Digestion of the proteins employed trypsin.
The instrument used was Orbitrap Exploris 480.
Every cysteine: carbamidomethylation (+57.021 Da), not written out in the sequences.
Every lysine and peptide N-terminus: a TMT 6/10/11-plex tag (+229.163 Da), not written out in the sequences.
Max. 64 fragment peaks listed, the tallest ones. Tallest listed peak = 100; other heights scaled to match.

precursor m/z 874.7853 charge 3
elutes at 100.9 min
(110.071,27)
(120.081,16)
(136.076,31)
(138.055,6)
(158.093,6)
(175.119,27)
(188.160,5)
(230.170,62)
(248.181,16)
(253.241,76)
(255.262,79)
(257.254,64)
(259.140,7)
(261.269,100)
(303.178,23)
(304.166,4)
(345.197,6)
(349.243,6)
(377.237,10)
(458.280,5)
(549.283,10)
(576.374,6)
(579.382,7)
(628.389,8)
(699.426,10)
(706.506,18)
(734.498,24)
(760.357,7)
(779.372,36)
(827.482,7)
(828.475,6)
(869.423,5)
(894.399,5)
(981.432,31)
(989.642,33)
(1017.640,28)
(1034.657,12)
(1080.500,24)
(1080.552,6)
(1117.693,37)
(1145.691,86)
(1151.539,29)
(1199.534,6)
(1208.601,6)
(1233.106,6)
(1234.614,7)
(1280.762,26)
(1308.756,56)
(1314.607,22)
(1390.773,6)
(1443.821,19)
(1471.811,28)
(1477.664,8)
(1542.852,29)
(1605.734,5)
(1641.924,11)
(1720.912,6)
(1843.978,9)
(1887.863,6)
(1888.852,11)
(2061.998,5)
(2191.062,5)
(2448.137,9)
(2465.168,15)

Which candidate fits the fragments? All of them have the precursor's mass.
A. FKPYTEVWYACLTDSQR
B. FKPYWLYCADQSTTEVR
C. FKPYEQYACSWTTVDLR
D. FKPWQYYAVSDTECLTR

D = FKPWQYYAVSDTECLTR.

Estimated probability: 99%
Annotation: 120.081 is immonium F; 136.076 is immonium Y; 158.093 is y1-NH3; 175.119 is y1; 230.170 is whole tag; 259.140 is y2-NH3; 349.243 is a1; 377.237 is b1; 549.283 is y4; 706.506 is a2; 734.498 is b2; 779.372 is y6; 894.399 is y7; 981.432 is y8; 1017.640 is b4; 1080.500 is y9; 1117.693 is a5; 1145.691 is b5; 1151.539 is y10; 1280.762 is a6; 1308.756 is b6; 1314.607 is y11; 1443.821 is a7; 1471.811 is b7; 1477.664 is y12; 1542.852 is b8; 1605.734 is y13; 1641.924 is b9; 1843.978 is b11; 1888.852 is y15